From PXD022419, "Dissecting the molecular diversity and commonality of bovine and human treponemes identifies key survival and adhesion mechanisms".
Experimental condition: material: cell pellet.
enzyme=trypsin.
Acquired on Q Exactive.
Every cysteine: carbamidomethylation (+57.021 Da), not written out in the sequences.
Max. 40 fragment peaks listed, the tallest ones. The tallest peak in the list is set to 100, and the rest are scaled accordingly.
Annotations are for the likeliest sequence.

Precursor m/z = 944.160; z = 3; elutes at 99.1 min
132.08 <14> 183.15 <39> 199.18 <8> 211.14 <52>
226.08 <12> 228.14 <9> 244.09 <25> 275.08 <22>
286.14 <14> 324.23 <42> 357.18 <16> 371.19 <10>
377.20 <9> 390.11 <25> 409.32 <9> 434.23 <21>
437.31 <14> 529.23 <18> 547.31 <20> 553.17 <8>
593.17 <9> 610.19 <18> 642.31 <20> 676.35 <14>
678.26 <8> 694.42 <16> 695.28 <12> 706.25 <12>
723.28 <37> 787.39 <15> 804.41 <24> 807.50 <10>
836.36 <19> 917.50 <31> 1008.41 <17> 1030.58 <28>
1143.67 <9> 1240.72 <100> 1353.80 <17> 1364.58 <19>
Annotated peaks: 377.20 (y3 +TEK) | 434.23 (y4 +G) | 547.31 (y5 +L) | 676.35 (y6 +E) | 804.41 (y7 +Q) | 917.50 (y8 +I) | 1030.58 (y9 +L) | 1143.67 (y10 +L) | 1240.72 (y11 +P) | 1353.80 (y12 +L) | 275.08 (b2 +NC) | 390.11 (b3 +D) | 553.17 (b4 +Y) | 610.19 (b5 +G) | 723.28 (b6 +I) | 836.36 (b7 +I) | 1008.41 (b9 +GD) | 1364.58 (b12 +INE) | 787.39 (y7-NH3) | 593.17 (b5-NH3) | 706.25 (b6-NH3) | 695.28 (a6) | 183.15 (int LP-CO) | 211.14 (int LP) | 226.08 (int NE-H2O) | 228.14 (int IN) | 244.09 (int NE) | 286.14 (int IGD) | 324.23 (int ILP) | 357.18 (int INE) | 371.19 (int IQE) | 437.31 (int ILPL) | 694.42 (int PLLIQE)
Likeliest peptide: NCDYGIIGDINEILPLLIQELGTEK (99%)
Modified residues: only the fixed ones; Chemical formula: C125H204N30O42S; Calculated monoisotopic mass: 2829.4470 Da; Intensity explained: 90%; Source protein: Cyclohex-1-ene-1-carbonyl-CoA dehydrogenase (FUT82_13575, A0A0B7GZ80); Precursor neutral mass: 2829.458 Da